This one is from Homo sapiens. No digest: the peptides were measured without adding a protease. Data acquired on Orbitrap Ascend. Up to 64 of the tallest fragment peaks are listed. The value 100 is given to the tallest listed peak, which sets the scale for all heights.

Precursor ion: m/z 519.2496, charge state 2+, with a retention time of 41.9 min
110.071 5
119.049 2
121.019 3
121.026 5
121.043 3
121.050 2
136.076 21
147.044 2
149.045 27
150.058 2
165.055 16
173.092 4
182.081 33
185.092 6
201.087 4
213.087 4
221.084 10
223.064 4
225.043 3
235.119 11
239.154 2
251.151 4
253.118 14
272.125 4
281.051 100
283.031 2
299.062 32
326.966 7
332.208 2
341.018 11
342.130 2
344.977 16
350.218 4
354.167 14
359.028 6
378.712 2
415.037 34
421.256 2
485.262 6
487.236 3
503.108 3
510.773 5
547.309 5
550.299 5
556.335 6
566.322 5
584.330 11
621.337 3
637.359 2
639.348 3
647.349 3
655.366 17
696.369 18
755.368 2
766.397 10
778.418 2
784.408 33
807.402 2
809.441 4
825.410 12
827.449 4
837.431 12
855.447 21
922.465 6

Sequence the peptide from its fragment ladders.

The precursor m/z of 519.2496 at charge 2+ translates to a neutral mass of 1036.485 Da.

y ladder (C-terminus first), start = water + proton (19.018):
y1 182.081: +163.063 = Y
y? 639.348: +457.267 = an unread stretch
y? 696.369: +57.021 = G
y? 825.410: +129.041 = E
y? 922.465: +97.055 = P
Remainder from the last y ion to MH+: 115.03 = D

The b-ion series, read from the N-terminus, with a start of 1.007 (one proton):
b2 213.087: +212.080 = a gap, perhaps D + P
b3 342.130: +129.043 = E
b? 755.368: +413.238 = an unread stretch
The gap from the last b ion to the whole peptide (MH+, less water) is 264.11, which corresponds to a gap, perhaps T + Y

Between the cleavages of b 755.368 and y 639.348, by the precursor mass: 356.22 = an unread stretch
Between the cleavages of b 755.368 and y 182.081, by the precursor mass: 101.05 = T

Putting the steps together: DPEG[356.22]TY. This is not a full sequence.

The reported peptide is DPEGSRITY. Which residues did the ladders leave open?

The gap of 356.22 is SRI, calculated 356.217.
Total: 1036.483 Da calculated, 1036.485 Da from the precursor.

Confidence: 0.99
Fragment ions: 182.081 y1 +Y, 639.348 y5, 696.369 y6 +G, 825.410 y7 +E, 922.465 y8 +P, 213.087 b2 +DP, 342.130 b3 +E, 755.368 b7, 621.337 y5-H2O, 807.402 y7-H2O, 185.092 a2, 136.076 Imm-Y